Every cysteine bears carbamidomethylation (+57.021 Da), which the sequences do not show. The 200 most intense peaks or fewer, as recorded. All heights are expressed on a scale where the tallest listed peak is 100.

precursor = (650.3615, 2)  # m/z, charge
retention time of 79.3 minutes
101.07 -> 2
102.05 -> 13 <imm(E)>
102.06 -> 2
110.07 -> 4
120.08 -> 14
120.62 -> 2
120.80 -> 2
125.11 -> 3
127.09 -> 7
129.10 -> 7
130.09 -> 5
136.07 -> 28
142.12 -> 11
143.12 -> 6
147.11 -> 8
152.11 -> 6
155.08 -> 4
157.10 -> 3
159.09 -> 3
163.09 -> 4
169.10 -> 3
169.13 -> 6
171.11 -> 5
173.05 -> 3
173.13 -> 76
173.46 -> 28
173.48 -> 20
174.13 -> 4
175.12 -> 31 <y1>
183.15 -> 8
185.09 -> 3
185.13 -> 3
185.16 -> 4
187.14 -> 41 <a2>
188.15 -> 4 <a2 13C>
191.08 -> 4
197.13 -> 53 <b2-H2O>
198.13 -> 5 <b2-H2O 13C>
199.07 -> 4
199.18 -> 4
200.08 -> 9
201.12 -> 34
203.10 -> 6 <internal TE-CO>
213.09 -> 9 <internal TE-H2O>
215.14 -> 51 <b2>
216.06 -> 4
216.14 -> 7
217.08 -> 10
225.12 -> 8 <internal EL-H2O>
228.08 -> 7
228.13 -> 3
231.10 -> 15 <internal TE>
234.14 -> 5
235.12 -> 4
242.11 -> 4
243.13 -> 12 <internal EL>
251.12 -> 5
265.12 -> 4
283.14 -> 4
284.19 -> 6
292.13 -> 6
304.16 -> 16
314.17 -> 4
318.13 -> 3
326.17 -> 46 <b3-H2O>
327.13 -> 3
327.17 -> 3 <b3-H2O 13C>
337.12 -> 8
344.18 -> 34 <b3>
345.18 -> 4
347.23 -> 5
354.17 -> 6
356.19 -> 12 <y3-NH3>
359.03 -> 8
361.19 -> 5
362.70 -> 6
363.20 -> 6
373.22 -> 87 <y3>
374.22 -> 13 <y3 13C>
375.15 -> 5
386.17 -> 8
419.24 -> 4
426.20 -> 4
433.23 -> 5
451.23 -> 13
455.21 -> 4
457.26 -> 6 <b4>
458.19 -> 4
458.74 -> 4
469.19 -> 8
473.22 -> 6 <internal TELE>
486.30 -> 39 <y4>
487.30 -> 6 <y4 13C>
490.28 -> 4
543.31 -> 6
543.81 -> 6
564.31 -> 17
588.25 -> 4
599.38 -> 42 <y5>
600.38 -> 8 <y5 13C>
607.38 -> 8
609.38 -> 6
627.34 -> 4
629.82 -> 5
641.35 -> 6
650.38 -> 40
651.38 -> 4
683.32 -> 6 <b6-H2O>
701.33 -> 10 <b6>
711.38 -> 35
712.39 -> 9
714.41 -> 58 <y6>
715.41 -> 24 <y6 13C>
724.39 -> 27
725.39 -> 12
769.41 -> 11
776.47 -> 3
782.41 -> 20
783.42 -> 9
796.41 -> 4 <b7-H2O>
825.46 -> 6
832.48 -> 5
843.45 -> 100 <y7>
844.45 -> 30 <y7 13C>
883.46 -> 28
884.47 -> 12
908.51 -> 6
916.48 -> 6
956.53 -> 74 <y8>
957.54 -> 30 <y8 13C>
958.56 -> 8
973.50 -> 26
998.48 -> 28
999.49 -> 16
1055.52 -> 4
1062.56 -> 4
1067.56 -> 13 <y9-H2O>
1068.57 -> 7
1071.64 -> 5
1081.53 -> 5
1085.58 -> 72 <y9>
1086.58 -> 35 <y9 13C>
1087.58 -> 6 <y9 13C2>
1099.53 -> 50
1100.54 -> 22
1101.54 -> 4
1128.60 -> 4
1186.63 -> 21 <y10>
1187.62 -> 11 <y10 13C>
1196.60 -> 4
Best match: LTELEDLLPTR (confidence 99%)
Monoisotopic mass: 1298.7082 Da
Explained intensity: 50%
Bonds covered: 9 of 10
Neutral mass: 1298.708 Da
Residues the ladder does not order: P9-T10
Probable second peptide in the scan: SLTDTAFIFER (2+, m/z 650.33): 201.12 [b2], 451.23 [y3], 564.31 [y4], 711.38 [y5], 782.41 [y6], 883.46 [y7], 998.48 [y8], 1099.53 [y9]

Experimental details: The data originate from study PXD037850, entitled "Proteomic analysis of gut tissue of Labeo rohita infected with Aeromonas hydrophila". Source organism: Labeo rohita. Sample details: material: intestine tissue; treatment: vehicle (PBS injection); time: 48 hours post infection. The proteins were cleaved with trypsin. The measurements used Orbitrap Fusion as the mass spectrometer and HCD for fragmentation.